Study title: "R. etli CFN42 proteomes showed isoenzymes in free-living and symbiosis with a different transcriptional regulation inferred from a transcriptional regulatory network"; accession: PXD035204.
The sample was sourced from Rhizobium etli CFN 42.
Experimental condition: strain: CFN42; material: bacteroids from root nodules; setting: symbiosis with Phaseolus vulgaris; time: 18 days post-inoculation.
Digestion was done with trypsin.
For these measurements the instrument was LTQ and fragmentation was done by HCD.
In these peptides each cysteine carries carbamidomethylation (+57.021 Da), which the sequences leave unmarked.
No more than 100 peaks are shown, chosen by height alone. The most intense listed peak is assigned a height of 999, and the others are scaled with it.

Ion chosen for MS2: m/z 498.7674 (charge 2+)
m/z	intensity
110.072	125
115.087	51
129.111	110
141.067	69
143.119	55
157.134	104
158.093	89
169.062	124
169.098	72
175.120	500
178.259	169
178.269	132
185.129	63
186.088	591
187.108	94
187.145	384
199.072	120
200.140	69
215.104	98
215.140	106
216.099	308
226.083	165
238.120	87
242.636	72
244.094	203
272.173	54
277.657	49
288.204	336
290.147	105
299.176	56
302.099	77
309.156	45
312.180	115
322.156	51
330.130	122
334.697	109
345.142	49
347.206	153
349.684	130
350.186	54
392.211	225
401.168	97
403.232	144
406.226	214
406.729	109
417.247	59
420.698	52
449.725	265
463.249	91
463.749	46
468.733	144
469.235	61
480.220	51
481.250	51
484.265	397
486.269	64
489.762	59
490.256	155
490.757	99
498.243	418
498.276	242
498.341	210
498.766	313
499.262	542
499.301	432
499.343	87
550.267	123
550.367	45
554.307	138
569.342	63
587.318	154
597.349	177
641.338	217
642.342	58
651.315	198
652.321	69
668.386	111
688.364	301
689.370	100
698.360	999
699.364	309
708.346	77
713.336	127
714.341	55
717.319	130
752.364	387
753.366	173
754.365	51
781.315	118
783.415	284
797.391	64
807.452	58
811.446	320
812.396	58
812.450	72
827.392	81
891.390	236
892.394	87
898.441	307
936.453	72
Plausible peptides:
- ANIGSHELR [very strong, 99%]
Mods: none
Formula: C41H69N15O14
Monoisotopic mass: 995.5148 Da
Error: +5.4 ppm
Explained intensity: 33%
Cleavages seen: 8 of 8
Protein match: Two-component response regulator protein (rrpX, Q2K784)
Location: 196-204
Taxon: Rhizobium etli
Precursor neutral mass: 995.520 Da
Matched peaks: 175.120: y(1), 288.204: y(2), 417.247: y(3), 554.307: y(4), 277.657: y(4)++, 641.338: y(5), 698.360: y(6), 349.684: y(6)++, 811.446: y(7), 406.226: y(7)++, 463.249: y(8)++, 186.088: b(2), 299.176: b(3), 169.062: b(2)-NH3, 158.093: a(2), 489.762: parent-H2O++, 490.256: parent-NH3++, 498.766: parent++, 110.072: immonium H, 350.186: y(6)++ iso1, 406.729: y(7)++ iso1, 463.749: y(8)++ iso1, 490.757: parent-NH3++ iso1, 642.342: y(5) iso1, 699.364: y(6) iso1, 812.450: y(7) iso1
Likely interfering peptide: NETTM[Oxidation]IDR (2+), giving 244.094: b(2), 290.147: y(2), 345.142: b(3), 403.232: y(3), 550.267: y(4), 651.315: y(5), 752.364: y(6)